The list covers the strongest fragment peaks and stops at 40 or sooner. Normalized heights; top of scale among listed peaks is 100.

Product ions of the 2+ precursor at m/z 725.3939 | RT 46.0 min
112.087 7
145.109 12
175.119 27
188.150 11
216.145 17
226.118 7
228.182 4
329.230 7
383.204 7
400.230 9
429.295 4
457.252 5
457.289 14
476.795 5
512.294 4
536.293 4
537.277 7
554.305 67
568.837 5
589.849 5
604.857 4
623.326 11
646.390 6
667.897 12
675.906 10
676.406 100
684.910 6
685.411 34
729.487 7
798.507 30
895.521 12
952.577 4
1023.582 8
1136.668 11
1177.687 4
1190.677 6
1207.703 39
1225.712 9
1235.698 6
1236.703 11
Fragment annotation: {"y_1+ +R": 175.119, "y_3+ +PQ": 400.230, "y_4+ +G": 457.252, "y_5+ +P": 554.305, "b_1+ +[iTRAQ4plex]-A": 216.145, "b_2+ +L": 329.230, "b_3+ +Q": 457.289, "b_4+ +K[iTRAQ4plex]": 729.487, "y_3-NH3+": 383.204, "y_5-NH3+": 537.277, "y_6-H3PO4+": 623.326, "y_7-H3PO4+": 895.521, "y_8-H3PO4+": 1023.582, "y_8-H3PO4++": 512.294, "y_9-H3PO4+": 1136.668, "y_9-H3PO4++": 568.837, "b_5-H3PO4+": 798.507, "b_7-H3PO4+": 952.577, "b_7-H3PO4++": 476.795, "b_9-H3PO4+": 1177.687, "a_1+": 188.150, "a_3+": 429.295, "precursor-H3PO4++": 676.406, "int(PQ)": 226.118, "Imm-R-NH3": 112.087, "tag ion": 145.109}
Best match: [iTRAQ4plex]-ALQK[iTRAQ4plex]S[Phospho]PGPQR
Assignment confidence: 99%
Monoisotopic mass: 1448.7744 Da | Intensity explained: 72% | Source protein: Serine/threonine-protein kinase B-raf (Braf, P28028) | Protein positions: 398-407 | Protein's organism: Mus musculus | Precursor neutral mass: 1448.773 Da

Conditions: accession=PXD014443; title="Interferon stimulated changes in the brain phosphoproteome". The sample under study is from Mus musculus. Sample details: material: primary astrocytes; extract: singly phosphorylated peptides; fraction: 2. Proteolytic enzyme: trypsin. Data were collected on Q Exactive.